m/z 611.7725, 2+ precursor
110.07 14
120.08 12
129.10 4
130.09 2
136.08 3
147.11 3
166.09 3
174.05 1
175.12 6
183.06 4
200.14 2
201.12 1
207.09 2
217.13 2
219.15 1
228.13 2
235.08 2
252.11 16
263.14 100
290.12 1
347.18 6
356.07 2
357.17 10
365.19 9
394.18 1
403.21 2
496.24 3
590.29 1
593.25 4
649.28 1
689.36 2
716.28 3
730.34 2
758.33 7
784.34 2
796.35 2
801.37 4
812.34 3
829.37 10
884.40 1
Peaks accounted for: 110.07 immonium H, 120.08 immonium F, 166.09 y1+, 200.14 int. NI-CO, 228.13 int. NI, 235.08 b2-NH3+, 252.11 b2+, 263.14 y2+, 347.18 b3-H2O+, 365.19 b3+, 394.18 y3+, 496.24 b4+, 593.25 b5-H2O+, 730.34 a6+, 758.33 b6+, 801.37 a7+, 812.34 b7-NH3+, 829.37 b7+
Peptide matches:
#1 HNIMDFAMPF (very high)
Modifications: none
Molecular formula: C56H79N13O14S2
Theoretical neutral mass: 1221.5311 Da
Precursor error: -0.5 ppm
Share of listed intensity explained: 78%
Cleavages seen: 7 of 9
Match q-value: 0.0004
Precursor neutral mass: 1221.530 Da
Peptide ends: one end was not made by the enzyme
Order not shown by the fragments: H1-N2, D5-F6

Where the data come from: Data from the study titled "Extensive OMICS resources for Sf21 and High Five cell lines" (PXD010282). Species in the dataset: Spodoptera frugiperda and Trichoplusia ni. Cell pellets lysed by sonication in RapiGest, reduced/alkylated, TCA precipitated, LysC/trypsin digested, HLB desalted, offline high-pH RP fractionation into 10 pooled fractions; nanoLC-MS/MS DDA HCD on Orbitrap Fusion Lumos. The sample: strain: Sf21; material: cells; extract: tryptic peptides, high pH reversed-phase prefractionated; method: MaxQuant Andromeda peak list, HCD FTMS. The proteins had been digested by trypsin. The peak lists were processed by MaxQuant, which moves fragments of known charge to their 1+ m/z.